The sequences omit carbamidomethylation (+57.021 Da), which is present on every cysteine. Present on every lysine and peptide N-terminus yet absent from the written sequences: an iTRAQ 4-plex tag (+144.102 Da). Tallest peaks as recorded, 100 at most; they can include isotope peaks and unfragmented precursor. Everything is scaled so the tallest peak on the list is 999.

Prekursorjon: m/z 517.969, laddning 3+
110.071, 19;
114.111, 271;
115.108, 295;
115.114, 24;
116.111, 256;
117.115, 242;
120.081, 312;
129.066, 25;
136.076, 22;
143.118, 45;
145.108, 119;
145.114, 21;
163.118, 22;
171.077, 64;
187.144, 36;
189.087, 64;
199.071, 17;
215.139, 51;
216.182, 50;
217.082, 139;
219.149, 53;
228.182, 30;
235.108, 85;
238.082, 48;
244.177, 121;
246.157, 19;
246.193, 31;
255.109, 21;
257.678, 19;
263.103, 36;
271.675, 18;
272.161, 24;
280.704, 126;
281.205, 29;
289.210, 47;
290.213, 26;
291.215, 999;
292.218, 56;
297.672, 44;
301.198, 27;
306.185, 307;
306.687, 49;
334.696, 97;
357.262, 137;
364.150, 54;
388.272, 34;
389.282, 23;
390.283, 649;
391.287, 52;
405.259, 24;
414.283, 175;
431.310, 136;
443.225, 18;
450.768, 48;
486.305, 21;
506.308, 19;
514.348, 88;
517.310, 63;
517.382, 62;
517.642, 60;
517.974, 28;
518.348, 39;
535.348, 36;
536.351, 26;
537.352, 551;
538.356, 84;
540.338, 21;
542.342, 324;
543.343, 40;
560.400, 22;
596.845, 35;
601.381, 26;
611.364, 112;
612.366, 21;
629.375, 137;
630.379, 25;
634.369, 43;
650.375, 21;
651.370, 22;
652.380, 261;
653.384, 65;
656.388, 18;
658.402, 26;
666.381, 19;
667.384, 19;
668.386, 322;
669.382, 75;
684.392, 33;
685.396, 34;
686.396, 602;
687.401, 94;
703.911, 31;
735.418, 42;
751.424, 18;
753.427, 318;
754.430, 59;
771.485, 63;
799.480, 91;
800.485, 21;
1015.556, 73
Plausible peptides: {"VLGQSGITDFVK": "99%"}
Formula: C65[13C]6H118N16[15N]2O20
Calculated monoisotopic mass: 1550.8912 Da
Matched intensity: 78%
Cleavages seen: 11 of 11
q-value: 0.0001
Source protein: L-lactate dehydrogenase C chain (Ldhc, P00342)
Protein positions: 294-305
Measured neutral mass: 1550.885 Da
Order not fixed by the main ion series: none
Fragment ions: 114.111 reporter, 115.108 reporter, 115.114 reporter, 116.111 reporter, 117.115 reporter, 120.081 immonium F, 145.108 whole tag, 187.144 IT-CO internal, 189.087 TD-CO internal, 199.071 TD-H2O internal, 215.139 IT internal, 216.182 a1, 217.082 TD internal, 235.108 DF-CO internal, 244.177 b1, 263.103 DF internal, 272.161 GIT internal, 291.215 y1, 292.218 y1 iso1, 357.262 b2, 364.150 TDF internal, 390.283 y2, 391.287 y2 iso1, 414.283 b3, 514.348 a4, 517.974 precursor+++, 537.352 y3, 538.356 y3 iso1, 542.342 b4, 543.343 b4 iso1, 601.381 a5, 611.364 b5-H2O, 612.366 b5-H2O iso1, 629.375 b5, 630.379 b5 iso1, 634.369 y4-H2O, 652.380 y4, 653.384 y4 iso1, 658.402 a6, 668.386 b6-H2O, 686.396 b6, 687.401 b6 iso1, 735.418 y5-H2O, 753.427 y5, 754.430 y5 iso1, 771.485 a7, 799.480 b7, 800.485 b7 iso1, 1015.556 b9

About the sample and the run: The origin of the sample is Mus musculus. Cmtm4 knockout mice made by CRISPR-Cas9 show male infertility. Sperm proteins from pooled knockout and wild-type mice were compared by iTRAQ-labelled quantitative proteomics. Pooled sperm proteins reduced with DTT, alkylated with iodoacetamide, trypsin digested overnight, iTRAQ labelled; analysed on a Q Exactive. Experimental condition: material: sperm; itraq mix: Cmtm4 knockout and wild type. The digesting enzyme was trypsin. Instrument of acquisition: Q Exactive.